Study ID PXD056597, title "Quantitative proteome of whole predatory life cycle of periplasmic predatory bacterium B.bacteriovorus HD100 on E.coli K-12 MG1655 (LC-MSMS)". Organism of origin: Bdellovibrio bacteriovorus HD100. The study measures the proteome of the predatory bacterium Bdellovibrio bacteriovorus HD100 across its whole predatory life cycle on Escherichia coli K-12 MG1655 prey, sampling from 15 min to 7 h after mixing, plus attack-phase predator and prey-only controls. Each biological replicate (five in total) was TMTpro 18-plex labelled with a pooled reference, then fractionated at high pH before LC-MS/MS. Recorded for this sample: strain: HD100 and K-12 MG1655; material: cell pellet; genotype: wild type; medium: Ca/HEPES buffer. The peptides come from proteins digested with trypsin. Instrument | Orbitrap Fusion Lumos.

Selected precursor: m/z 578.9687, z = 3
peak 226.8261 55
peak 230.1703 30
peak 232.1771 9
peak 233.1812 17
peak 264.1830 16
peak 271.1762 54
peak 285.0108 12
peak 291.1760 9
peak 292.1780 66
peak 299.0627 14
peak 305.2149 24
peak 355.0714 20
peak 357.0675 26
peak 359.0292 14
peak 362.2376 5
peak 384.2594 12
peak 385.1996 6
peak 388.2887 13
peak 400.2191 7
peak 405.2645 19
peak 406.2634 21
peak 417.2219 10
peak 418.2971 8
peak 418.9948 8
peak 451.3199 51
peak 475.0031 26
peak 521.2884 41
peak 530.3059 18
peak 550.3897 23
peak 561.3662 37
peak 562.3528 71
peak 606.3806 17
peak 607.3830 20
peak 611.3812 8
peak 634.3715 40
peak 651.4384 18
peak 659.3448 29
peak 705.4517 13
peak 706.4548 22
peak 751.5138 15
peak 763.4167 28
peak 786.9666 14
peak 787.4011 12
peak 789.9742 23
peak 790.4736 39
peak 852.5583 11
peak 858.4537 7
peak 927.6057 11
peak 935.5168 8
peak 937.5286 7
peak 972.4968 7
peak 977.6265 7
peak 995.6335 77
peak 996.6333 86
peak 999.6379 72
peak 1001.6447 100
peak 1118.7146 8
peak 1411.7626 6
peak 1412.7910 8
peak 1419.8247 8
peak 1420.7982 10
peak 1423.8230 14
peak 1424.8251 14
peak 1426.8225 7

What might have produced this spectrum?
{"(tmtpro)-TDLENAQELNQR": "99%"}

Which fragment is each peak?
305.2149,intact tag
385.1996,y6-H2O 2+
406.2634,b1
417.2219,y3
521.2884,b2
530.3059,y4
606.3806,a3
634.3715,b3
659.3448,y5
763.4167,b4
787.4011,y6
858.4537,y7
972.4968,y8

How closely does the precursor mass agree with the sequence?
The error is -1.5 ppm, given a calculated m/z of 578.9696.

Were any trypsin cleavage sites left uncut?
Zero missed sites.

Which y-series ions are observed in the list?
y3, y4, y5, y6, y7 and y8.

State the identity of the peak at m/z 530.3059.
m/z: 530.3059 | Ion: y4 | Description: the last 4 residues (LNQR), charge 1+